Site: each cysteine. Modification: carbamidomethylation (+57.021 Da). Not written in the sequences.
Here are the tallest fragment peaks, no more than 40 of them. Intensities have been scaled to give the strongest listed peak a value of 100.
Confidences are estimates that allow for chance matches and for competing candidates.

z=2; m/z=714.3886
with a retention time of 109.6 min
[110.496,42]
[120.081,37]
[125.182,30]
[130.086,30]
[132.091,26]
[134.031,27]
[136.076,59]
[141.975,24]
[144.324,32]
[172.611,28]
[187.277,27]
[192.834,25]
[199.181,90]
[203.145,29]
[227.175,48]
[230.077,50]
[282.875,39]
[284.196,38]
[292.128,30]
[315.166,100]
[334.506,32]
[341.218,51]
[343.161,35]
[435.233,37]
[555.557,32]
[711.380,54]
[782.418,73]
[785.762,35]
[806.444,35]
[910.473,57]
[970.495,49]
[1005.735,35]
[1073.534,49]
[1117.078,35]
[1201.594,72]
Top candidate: LLGAYQAYLRPY
Posterior probability: 99%
Calculated mass: 1426.7609 Da
Precursor error: +1.2 ppm
Matched intensity: 41%
Bonds covered: 7 of 11
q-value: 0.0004
Source protein: Apolipoprotein A-II (apoa2, A0A671WM58)
Precursor neutral mass: 1426.763 Da
Stretches of unproven order: Y8-L9, R10-Y12
Annotated peaks:
435.233 y3
711.380 y5
782.418 y6
910.473 y7
1073.534 y8
1201.594 y10
227.175 b2
284.196 b3
199.181 a2
292.128 internal GAY
136.076 immonium Y

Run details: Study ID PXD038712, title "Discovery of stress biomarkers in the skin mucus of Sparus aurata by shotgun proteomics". The specimen is from Sparus aurata. Sample details: material: skin mucus; treatment: hypoxia. Digestion was done with trypsin. Instrument of acquisition: Q Exactive.